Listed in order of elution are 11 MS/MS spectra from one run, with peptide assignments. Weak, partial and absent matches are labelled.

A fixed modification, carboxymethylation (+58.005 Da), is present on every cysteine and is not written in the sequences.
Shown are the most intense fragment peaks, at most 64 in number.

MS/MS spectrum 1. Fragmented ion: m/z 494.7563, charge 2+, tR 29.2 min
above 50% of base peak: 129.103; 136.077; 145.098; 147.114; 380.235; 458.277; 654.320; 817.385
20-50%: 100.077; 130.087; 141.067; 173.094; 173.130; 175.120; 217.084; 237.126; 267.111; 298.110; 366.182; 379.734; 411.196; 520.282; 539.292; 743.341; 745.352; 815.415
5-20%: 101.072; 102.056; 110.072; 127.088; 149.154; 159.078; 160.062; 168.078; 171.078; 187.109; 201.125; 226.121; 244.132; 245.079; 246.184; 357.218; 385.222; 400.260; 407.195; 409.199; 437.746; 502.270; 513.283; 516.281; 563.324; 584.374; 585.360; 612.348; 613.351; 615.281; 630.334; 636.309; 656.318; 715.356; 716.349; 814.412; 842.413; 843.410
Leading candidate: DDIRDQVK
Chance of being right: 70%
Lower-ranked matches: anything else, 30%
Peak assignments: 147.114 y1, 246.184 y2, 379.734 y6^2+, 615.281 b5, 743.341 b6, 842.413 b7, 129.103 y1-H2O, 130.087 y1-NH3, 357.218 y3-NH3, 814.412 a7, 101.072 immonium Q

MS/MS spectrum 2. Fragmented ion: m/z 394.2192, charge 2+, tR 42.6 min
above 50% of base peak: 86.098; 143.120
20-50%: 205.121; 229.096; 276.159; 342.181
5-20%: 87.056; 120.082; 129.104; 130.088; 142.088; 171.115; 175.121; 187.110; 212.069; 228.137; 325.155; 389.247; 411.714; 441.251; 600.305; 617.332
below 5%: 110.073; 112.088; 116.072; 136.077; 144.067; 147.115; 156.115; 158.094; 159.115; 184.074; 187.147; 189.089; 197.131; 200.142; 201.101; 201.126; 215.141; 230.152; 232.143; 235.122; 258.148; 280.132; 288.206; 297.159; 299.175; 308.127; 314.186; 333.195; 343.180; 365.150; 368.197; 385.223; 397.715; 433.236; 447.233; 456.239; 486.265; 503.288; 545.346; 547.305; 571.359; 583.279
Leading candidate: IGNNLEK
Chance of being right: 40%
Lower-ranked matches: LGNNLEK, 40%; anything else, 20%
These differ only by I and L, which have the same mass.
Peak assignments for the first candidate: 147.115 y1, 276.159 y2, 389.247 y3, 503.288 y4, 617.332 y5, 171.115 b2, 129.104 y1-H2O, 130.088 y1-NH3, 258.148 y2-H2O, 486.265 y4-NH3, 600.305 y5-NH3, 143.120 a2, 385.223 precursor-H2O^2+, 200.142 int NL-CO, 201.101 int NN-CO, 228.137 int NL, 229.096 int NN, 342.181 int NNL, 86.098 immonium L/I, 87.056 immonium N

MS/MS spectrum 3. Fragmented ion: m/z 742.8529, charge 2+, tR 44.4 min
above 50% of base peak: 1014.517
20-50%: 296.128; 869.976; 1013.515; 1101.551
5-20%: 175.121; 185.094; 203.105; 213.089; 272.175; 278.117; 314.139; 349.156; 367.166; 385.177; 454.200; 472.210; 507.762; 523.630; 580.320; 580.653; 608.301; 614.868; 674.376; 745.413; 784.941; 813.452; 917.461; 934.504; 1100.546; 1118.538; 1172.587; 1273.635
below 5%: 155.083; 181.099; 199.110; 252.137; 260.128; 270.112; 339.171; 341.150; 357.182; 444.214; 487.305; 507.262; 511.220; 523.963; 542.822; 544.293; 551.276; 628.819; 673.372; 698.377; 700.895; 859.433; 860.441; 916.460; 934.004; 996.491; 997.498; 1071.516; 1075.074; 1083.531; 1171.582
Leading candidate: DPTASPGDAGEQAIR
Chance of being right: 99%
Matched intensity: 35%; Bond coverage: 9 of 14; Stretches of unproven order: D1-P2, D8-A9, G10-E11, Q12-I14
Peak assignments: 175.121 y1, 487.305 y4, 673.372 y6, 859.433 y8, 916.460 y9, 1013.515 y10, 507.262 y10^2+, 1100.546 y11, 1171.582 y12, 213.089 b2, 314.139 b3, 385.177 b4, 472.210 b5, 996.491 y10-NH3, 296.128 b3-H2O, 367.166 b4-H2O, 454.200 b5-H2O, 185.094 a2, 357.182 a4, 444.214 a5, 260.128 int TAS, 270.112 int PGD, 341.150 int PGDA

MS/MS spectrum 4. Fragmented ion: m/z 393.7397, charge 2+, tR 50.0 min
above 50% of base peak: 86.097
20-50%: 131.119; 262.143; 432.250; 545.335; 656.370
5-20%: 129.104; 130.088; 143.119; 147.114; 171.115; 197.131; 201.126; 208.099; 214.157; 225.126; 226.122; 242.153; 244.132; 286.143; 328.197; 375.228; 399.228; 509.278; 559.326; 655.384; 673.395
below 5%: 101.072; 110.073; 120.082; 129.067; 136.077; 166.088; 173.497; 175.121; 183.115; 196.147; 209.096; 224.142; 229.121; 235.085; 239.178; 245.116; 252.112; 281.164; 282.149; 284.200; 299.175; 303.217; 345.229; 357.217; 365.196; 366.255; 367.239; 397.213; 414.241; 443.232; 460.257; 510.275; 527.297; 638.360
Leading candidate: IQIGLDK
Chance of being right: 99%
Matched intensity: 78%; Bond coverage: 6 of 6; Stretches of unproven order: none
Peak assignments: 147.114 y1, 262.143 y2, 375.228 y3, 432.250 y4, 545.335 y5, 673.395 y6, 242.153 b2, 129.104 y1-H2O, 130.088 y1-NH3, 244.132 y2-H2O, 245.116 y2-NH3, 357.217 y3-H2O, 414.241 y4-H2O, 655.384 y6-H2O, 656.370 y6-NH3, 328.197 y6-H2O^2+, 224.142 b2-H2O, 225.126 b2-NH3, 214.157 a2, 143.119 int IG-CO, 171.115 int IG, 201.126 int LD-CO, 229.121 int LD, 284.200 int IGL, 286.143 int GLD, 299.175 int QIG, 399.228 int IGLD, 86.097 immonium L/I, 101.072 immonium Q

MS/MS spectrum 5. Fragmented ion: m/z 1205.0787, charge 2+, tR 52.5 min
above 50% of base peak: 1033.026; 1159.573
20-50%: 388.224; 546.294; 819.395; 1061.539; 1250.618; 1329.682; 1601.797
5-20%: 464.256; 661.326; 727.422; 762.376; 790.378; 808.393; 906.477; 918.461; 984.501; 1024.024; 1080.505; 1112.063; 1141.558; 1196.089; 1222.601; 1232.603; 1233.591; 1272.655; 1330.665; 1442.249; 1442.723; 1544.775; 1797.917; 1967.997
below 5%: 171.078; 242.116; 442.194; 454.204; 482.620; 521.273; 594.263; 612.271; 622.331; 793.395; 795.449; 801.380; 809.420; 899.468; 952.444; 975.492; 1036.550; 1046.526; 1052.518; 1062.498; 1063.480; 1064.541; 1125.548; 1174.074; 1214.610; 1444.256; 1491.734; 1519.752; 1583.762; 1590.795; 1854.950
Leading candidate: unknown

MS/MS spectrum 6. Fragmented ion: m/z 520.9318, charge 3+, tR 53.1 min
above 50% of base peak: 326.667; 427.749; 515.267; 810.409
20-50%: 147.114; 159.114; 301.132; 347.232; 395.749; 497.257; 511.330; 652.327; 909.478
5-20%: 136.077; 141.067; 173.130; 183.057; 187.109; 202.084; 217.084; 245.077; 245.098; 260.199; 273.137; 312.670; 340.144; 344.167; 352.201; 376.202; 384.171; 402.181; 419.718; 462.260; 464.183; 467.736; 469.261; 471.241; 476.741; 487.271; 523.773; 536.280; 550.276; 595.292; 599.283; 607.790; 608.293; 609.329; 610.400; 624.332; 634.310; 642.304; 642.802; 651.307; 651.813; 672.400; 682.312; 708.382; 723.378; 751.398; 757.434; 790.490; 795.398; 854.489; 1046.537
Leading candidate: HYTIHVSNFDSLK
Chance of being right: 99%
Matched intensity: 62%; Bond coverage: 11 of 12; Stretches of unproven order: H1-Y2
Peak assignments: 147.114 y1, 260.199 y2, 347.232 y3, 462.260 y4, 609.329 y5, 723.378 y6, 810.409 y7, 909.478 y8, 1046.537 y9, 523.773 y9^2+, 301.132 b2, 402.181 b3, 515.267 b4, 652.327 b5, 326.667 b5^2+, 751.398 b6, 376.202 b6^2+, 419.718 b7^2+, 476.741 b8^2+, 550.276 b9^2+, 607.790 b10^2+, 651.307 b11^2+, 384.171 b3-H2O, 497.257 b4-H2O, 467.736 b8-H2O^2+, 642.304 b11-H2O^2+, 273.137 a2, 487.271 a4, 624.332 a5, 202.084 int SN, 352.201 int TIH, 464.183 int SNFD, 136.077 immonium Y, 608.293 b10^2+ isotope, 642.802 b11-H2O^2+ isotope, 651.813 b11^2+ isotope
Another precursor seems to contribute: SVPM[+15.9949]VPPGIK (2+, m/z 520.79): 187.109 b2, 511.330 y5, 610.400 y6, 757.434 y7, 854.489 y8

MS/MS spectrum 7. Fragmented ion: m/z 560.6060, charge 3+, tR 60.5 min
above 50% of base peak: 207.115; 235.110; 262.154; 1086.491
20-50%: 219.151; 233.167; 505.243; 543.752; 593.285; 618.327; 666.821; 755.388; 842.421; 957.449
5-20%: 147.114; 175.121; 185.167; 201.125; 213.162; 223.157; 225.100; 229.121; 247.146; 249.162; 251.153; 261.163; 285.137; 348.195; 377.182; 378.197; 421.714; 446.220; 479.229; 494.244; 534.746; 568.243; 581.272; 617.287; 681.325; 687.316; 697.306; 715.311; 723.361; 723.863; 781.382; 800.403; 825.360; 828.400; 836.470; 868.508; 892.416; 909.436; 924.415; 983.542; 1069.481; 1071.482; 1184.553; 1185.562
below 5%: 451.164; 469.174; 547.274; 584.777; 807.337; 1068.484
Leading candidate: AYIFVEDSHIQDSR
Chance of being right: 99%
Matched intensity: 78%; Bond coverage: 12 of 13; Stretches of unproven order: A1-Y2
Peak assignments: 175.121 y1, 262.154 y2, 377.182 y3, 505.243 y4, 618.327 y5, 755.388 y6, 378.197 y6^2+, 842.421 y7, 421.714 y7^2+, 957.449 y8, 479.229 y8^2+, 1086.491 y9, 543.752 y9^2+, 1185.562 y10, 593.285 y10^2+, 666.821 y11^2+, 723.361 y12^2+, 235.110 b2, 348.195 b3, 1068.484 y9-H2O, 534.746 y9-H2O^2+, 584.777 y10-NH3^2+, 207.115 a2, 201.125 int VE-CO, 219.151 int FV-CO, 223.157 int HI-CO, 225.100 int SH, 229.121 int VE, 233.167 int IF-CO, 247.146 int FV, 251.153 int HI, 261.163 int IF, 469.174 int EDSH, 494.244 int HIQD, 723.863 y12^2+ isotope, 1069.481 y9-H2O isotope

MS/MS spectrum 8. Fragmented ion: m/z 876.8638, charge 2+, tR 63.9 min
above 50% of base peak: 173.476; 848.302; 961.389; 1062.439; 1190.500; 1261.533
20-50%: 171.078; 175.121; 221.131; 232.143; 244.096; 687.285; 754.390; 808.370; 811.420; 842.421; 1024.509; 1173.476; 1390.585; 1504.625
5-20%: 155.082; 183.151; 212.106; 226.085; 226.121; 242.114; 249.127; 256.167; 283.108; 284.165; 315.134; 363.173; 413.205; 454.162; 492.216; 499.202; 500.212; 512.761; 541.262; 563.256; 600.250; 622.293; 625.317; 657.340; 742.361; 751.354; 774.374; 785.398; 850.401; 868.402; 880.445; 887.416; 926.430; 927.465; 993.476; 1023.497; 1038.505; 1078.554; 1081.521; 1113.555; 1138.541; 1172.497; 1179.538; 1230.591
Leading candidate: TFNEAQTICSTCYR
Chance of being right: 99%
Matched intensity: 50%; Bond coverage: 11 of 13; Stretches of unproven order: T1-F2, C12-Y13
Peak assignments: 175.121 y1, 499.202 y3, 600.250 y4, 687.285 y5, 848.302 y6, 961.389 y7, 1062.439 y8, 1190.500 y9, 1261.533 y10, 1390.585 y11, 1504.625 y12, 249.127 b2, 363.173 b3, 492.216 b4, 563.256 b5, 1172.497 y9-H2O, 1173.476 y9-NH3, 221.131 a2, 226.085 int NE-H2O, 244.096 int NE, 315.134 int NEA

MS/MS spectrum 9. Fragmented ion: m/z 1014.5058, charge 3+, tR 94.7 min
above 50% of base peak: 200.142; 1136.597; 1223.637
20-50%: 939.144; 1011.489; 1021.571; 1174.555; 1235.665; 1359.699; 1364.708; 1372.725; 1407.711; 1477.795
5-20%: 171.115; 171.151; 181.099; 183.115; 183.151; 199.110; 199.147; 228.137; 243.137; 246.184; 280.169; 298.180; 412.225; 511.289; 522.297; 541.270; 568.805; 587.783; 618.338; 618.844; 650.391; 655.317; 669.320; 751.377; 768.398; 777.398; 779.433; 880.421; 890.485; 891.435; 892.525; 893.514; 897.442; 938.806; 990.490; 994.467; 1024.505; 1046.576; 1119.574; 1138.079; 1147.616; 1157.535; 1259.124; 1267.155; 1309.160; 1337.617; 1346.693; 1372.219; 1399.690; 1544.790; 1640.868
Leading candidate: no reliable match

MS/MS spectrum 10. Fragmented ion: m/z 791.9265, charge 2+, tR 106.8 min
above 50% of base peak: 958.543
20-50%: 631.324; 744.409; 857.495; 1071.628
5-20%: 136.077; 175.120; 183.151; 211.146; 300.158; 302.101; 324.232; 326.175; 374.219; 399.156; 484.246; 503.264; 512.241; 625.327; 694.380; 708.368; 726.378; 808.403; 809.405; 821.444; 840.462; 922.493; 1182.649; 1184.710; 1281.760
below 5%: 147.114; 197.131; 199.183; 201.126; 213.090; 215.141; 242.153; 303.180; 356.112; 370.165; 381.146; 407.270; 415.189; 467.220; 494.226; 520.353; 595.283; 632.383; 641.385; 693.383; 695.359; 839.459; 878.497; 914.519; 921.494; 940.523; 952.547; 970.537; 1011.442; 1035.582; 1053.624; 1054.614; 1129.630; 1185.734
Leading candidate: ADDPLLTLLQEAQR
Chance of being right: 99%
Matched intensity: 79%; Bond coverage: 11 of 13; Stretches of unproven order: A1-D3
Peak assignments: 175.120 y1, 303.180 y2, 374.219 y3, 503.264 y4, 631.324 y5, 744.409 y6, 857.495 y7, 958.543 y8, 1071.628 y9, 1184.710 y10, 1281.760 y11, 641.385 y11^2+, 302.101 b3, 399.156 b4, 512.241 b5, 625.327 b6, 726.378 b7, 839.459 b8, 952.547 b9, 840.462 y7-NH3, 1053.624 y9-H2O, 632.383 y11-H2O^2+, 381.146 b4-H2O, 494.226 b5-H2O, 708.368 b7-H2O, 821.444 b8-H2O, 484.246 a5, 183.151 int PL-CO, 197.131 int LT-H2O, 211.146 int PL, 213.090 int DP, 215.141 int LT, 242.153 int LQ, 324.232 int PLL, 326.175 int DPL

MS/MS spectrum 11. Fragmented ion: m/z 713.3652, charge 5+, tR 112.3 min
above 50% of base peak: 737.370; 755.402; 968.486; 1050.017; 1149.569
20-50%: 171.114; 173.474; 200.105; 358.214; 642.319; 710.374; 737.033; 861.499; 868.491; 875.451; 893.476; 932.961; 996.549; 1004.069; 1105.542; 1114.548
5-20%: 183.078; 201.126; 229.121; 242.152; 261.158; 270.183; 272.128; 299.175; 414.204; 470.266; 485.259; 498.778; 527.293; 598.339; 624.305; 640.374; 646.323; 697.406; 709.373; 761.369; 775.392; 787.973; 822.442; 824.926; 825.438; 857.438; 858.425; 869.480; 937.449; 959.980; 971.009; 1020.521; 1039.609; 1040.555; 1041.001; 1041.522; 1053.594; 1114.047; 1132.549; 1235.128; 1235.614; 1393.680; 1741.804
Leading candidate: LDIGQDLIQVAVAQYADTVRPEFYFNTHPNK
Chance of being right: 99%
Matched intensity: 61%; Bond coverage: 19 of 30; Stretches of unproven order: L1-D2, I3-Q5, V10-V12, P21-Y24, N26-H28, N30-K31
Peak assignments: 261.158 y2, 358.214 y3, 710.374 y6, 857.438 y7, 1393.680 y11, 775.392 y12^2+, 824.926 y13^2+, 875.451 y14^2+, 932.961 y15^2+, 968.486 y16^2+, 1050.017 y17^2+, 1114.047 y18^2+, 1149.569 y19^2+, 229.121 b2, 527.293 b5, 642.319 b6, 755.402 b7, 868.491 b8, 996.549 b9, 959.980 y16-NH3^2+, 1105.542 y18-NH3^2+, 624.305 b6-H2O, 201.126 a2, 171.114 int IG, 200.105 int AQ, 242.152 int IQ, 270.183 int VAV, 299.175 int IGQ, 414.204 int DIGQ, 470.266 int QDLI, 1114.548 y18^2+ isotope

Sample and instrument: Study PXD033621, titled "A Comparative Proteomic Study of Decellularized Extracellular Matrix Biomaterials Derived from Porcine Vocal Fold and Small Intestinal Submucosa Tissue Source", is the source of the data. The sample was obtained from Sus scrofa. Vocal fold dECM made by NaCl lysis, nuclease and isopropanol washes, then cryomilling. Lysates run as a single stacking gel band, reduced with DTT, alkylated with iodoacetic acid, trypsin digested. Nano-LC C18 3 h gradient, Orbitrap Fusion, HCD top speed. Peptides were produced with trypsin as the protease. The mass spectrometer was Orbitrap Fusion.